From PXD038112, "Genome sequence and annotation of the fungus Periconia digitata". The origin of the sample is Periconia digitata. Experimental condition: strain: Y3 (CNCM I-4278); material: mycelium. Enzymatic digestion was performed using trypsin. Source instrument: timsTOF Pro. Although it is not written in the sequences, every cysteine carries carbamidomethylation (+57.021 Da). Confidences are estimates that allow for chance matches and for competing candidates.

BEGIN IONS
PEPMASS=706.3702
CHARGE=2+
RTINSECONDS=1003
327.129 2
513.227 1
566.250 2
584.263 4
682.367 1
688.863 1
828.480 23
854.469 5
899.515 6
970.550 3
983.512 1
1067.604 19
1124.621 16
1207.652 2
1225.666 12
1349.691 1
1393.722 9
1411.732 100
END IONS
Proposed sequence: DATGPAAPVDELKK (probable, 90%)
Formula: C61H102N16O22
Monoisotopic mass: 1410.7355 Da
Precursor mass error: -6.8 ppm
Bonds covered: 6 of 13
Species: Periconia digitata
Residues whose order the peaks leave open: D1-A2, P8-K14
Fragment assignments:
1411.732  parent
828.480  y7
1067.604  y10
1124.621  y11
1225.666  y12
899.515  y8
584.263  b7
970.550  y9
1207.652  y12-H2O
566.250  b7-H2O
327.129  b4-H2O
513.227  b6